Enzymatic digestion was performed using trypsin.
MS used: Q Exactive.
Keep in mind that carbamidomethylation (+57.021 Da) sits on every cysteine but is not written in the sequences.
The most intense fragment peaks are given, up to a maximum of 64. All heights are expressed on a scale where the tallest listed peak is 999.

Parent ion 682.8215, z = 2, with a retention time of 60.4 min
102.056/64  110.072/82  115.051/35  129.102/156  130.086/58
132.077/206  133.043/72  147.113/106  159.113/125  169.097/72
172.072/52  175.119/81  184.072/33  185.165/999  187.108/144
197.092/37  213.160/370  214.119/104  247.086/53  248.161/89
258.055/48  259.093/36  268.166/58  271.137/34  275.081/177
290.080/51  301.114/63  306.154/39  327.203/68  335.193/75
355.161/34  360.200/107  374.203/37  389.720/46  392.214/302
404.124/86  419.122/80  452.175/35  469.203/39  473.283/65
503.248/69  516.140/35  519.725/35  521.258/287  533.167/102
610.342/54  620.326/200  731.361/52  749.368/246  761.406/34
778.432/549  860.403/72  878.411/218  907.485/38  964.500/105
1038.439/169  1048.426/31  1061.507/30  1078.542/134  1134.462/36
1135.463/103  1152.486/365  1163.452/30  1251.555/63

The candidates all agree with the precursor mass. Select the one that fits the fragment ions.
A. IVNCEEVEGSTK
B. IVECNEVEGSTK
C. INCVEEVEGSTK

Which one? A, IVNCEEVEGSTK. Matched fragment ions of the b and y series: 14 for A, 10 for B and 9 for C.

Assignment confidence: 0.99
Ions assigned: E immonium 102.056, y1-H2O+ 129.102, y1-NH3+ 130.086, C(cam) immonium 133.043, y1+ 147.113, a2+ 185.165, b2+ 213.160, internal-VN 214.119, internal-NC-CO 247.086, y2+ 248.161, internal-EE 259.093, internal-NC 275.081, internal-CE 290.080, b3+ 327.203, y3+ 335.193, y4-H2O+ 374.203, y4+ 392.214, internal-NCE 404.124, internal-CEE 419.122, y5-H2O+ 503.248, y9++ 519.725, y5+ 521.258, internal-NCEE 533.167, y6+ 620.326, y7-H2O+ 731.361, y7+ 749.368, y8-H2O+ 860.403, y8+ 878.411, y9+ 1038.439, y10-NH3+ 1135.463, y10+ 1152.486, y11+ 1251.555